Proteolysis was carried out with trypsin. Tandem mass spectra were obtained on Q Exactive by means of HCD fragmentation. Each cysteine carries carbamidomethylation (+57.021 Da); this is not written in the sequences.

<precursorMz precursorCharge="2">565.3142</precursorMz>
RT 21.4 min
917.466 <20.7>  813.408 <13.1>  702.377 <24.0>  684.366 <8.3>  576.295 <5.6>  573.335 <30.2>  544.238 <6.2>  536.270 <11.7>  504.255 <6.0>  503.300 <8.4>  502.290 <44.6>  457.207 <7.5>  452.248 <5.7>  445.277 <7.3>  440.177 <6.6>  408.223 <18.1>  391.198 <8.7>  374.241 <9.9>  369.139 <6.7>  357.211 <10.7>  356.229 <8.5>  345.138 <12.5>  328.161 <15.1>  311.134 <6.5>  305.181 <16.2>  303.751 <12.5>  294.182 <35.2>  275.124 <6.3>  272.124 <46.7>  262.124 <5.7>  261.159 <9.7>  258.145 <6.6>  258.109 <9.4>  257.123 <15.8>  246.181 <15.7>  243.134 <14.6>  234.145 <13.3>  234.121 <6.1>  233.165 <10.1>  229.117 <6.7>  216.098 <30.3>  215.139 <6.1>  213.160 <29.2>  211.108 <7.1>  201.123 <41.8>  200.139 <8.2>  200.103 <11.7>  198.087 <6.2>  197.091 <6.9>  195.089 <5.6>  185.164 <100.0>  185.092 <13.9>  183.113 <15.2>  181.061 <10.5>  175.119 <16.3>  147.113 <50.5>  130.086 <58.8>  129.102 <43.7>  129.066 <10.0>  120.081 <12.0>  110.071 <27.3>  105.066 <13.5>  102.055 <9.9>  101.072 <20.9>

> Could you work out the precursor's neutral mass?
From (m/z − 1.00728) × 2 we get 1128.614 Da.

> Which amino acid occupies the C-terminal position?
K (lysine).

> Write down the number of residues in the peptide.
11 amino acid residues.

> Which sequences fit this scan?
VLSQEAGAQVK [confident, 99%]

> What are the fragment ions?
101.07 is immonium Q | 102.06 is immonium E | 129.10 is y1-H2O | 130.09 is y1-NH3 | 147.11 is y1 | 185.16 is a2 | 200.10 is internal AGA | 213.16 is b2 | 246.18 is y2 | 257.12 is internal GAQ | 258.11 is internal EAG | 328.16 is internal AGAQ | 345.14 is internal SQE | 356.23 is y3-H2O | 357.21 is y3-NH3 | 374.24 is y3 | 445.28 is y4 | 573.34 is y6 | 684.37 is y7-H2O | 702.38 is y7 | 813.41 is y8-NH3 | 917.47 is y9